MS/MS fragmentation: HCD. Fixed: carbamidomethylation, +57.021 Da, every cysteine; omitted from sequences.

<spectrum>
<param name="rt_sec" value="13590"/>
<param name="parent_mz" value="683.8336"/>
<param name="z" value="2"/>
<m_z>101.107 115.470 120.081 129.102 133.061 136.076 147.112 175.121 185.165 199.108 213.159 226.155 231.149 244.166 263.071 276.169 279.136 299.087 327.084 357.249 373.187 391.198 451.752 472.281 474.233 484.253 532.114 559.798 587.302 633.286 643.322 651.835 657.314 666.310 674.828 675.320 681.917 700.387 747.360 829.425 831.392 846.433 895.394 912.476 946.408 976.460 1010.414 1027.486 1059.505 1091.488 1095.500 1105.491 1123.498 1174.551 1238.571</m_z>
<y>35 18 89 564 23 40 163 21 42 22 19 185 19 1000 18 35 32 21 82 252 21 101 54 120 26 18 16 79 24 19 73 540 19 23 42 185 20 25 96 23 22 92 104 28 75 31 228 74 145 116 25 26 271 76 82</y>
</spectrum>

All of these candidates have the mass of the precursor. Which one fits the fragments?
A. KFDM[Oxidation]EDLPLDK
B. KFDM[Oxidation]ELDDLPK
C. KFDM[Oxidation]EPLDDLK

KFDM[Oxidation]ELDDLPK, choice B.

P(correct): 99%
Fragment matches: 244.17 y2, 129.10 y1-H2O, 651.84 prec-CH4SO^2+, 1123.50 b9, 357.25 y3, 1010.41 b8, 226.16 y2-H2O, 675.32 prec-NH3^2+, 147.11 y1, 1059.51 b9-CH4SO, 472.28 y4, 1091.49 y9, 895.39 b7, 391.20 b3, 120.08 imm F, 1238.57 y10, 674.83 prec-H2O^2+, 101.11 a1, 276.17 b2, 976.46 y8, 474.23 b4-CH4SO, 1105.49 b9-H2O, 1095.50 a9, 700.39 y6, 587.30 y5, 829.43 y7, 831.39 b7-CH4SO, 373.19 b3-H2O, 263.07 int. DM[Oxidation]